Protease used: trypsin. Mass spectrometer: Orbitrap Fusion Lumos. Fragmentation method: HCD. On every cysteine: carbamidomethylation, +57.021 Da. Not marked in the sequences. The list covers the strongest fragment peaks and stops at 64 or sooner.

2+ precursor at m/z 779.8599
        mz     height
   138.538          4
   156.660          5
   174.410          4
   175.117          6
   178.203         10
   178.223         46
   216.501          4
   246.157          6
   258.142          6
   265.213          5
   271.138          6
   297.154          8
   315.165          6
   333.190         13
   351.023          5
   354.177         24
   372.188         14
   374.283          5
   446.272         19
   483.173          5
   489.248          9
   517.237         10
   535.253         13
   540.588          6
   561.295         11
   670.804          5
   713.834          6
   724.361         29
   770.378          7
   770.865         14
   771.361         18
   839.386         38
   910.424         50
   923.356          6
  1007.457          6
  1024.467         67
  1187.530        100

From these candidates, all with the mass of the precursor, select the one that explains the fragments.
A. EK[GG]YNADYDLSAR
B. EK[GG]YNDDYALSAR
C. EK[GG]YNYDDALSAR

EK[GG]YNADYDLSAR, choice A. Totals of matched b and y ions: 12 for A, 9 for B and 9 for C.

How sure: 99%
Interpreted peaks: 175.117 y1, 246.157 y2, 333.190 y3, 354.177 b2-18, 372.188 b2, 446.272 y4, 517.237 b3-18, 535.253 b3, 561.295 y5, 724.361 y6, 839.386 y7, 910.424 y8, 1024.467 y9, 1187.530 y10